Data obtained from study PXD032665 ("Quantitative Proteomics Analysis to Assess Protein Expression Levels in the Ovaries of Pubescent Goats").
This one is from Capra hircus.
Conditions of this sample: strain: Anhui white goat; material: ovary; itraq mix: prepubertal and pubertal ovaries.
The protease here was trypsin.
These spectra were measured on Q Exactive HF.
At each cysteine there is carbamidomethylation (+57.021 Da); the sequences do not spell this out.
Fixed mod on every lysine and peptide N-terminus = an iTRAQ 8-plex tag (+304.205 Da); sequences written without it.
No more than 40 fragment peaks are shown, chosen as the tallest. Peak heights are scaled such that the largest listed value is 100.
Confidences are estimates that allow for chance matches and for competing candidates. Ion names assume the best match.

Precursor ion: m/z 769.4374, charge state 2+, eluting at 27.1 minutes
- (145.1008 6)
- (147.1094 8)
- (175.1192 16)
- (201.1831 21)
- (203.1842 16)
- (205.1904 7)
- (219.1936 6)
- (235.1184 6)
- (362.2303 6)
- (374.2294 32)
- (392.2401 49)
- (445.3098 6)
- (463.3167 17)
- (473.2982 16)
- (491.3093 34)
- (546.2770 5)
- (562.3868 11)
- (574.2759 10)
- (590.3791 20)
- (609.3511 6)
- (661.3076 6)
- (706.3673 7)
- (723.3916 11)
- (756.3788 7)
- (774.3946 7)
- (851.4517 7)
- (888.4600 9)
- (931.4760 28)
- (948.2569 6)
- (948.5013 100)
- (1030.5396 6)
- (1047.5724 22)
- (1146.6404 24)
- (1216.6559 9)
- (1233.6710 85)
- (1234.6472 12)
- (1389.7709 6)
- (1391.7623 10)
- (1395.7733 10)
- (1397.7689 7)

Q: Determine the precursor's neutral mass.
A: 1536.860 Da, calculated as (m/z − 1.00728) × 2.

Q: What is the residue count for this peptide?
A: 12 amino acid residues.

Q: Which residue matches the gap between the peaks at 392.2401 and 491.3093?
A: The gap amounts to 99.0692; the matching residue is valine (V) at residue mass 99.0684.

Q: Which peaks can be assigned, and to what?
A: {"y1+ +R": 175.12, "y5+": 609.35, "y7+ +GG": 723.39, "y8+ +Q": 851.45, "y9+ +P": 948.50, "y10+ +V": 1047.57, "y11+ +V": 1146.64, "b1+ +S": 392.24, "b2+ +V": 491.31, "b3+ +V": 590.38, "y7-NH3+": 706.37, "y9-NH3+": 931.48, "y10-NH3+": 1030.54, "b2-H2O+": 473.30, "a2+": 463.32, "a3+": 562.39, "internal PH": 235.12, "internal PQGGPH": 574.28}

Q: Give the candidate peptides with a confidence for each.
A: SVVPQGGPHSLR
Probability correct: 99%